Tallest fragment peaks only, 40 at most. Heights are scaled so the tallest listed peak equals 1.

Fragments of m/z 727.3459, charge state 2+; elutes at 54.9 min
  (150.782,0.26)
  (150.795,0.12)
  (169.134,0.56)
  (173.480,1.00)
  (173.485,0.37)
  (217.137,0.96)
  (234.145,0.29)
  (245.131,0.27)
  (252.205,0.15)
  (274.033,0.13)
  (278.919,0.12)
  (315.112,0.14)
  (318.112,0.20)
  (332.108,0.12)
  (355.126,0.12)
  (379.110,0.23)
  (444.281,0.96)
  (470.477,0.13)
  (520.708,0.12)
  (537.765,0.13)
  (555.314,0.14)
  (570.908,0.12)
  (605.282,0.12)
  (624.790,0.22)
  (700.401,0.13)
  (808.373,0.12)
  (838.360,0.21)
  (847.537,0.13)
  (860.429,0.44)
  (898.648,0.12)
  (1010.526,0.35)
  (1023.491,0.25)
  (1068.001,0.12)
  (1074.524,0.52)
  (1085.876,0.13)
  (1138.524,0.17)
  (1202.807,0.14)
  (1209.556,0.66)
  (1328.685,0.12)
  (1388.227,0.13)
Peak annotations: y2 = 234.145 | y4 = 444.281 | y6 = 700.401 | y7 = 860.429 | y8 = 1023.491 | y9 = 1138.524 | y10 = 1209.556 | y10 2+ = 605.282 | b2 = 245.131 | y5-NH3 = 555.314 | a2 = 217.137 | MAD internal = 318.112
Proposed sequence: IMADYC(cam)QQPLSK - very strong
PTMs: carbamidomethylation on C6
Chemical formula: C62H100N16O20S2
Theoretical neutral mass: 1452.6741 Da
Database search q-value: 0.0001
Protein's organism: Chlamydomonas reinhardtii
Precursor neutral mass: 1452.677 Da
Residues whose order the peaks leave open: I1-M2, P9-L10, S11-K12

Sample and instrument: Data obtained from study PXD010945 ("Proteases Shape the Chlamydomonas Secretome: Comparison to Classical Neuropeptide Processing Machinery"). Biological source: Chlamydomonas reinhardtii. Recorded for this sample: material: soluble secretome of mating gametes; extract: SDS-PAGE gel slice, tryptic digest. The digestion used trypsin. Recorded with HCD fragmentation (instrument: Orbitrap Fusion).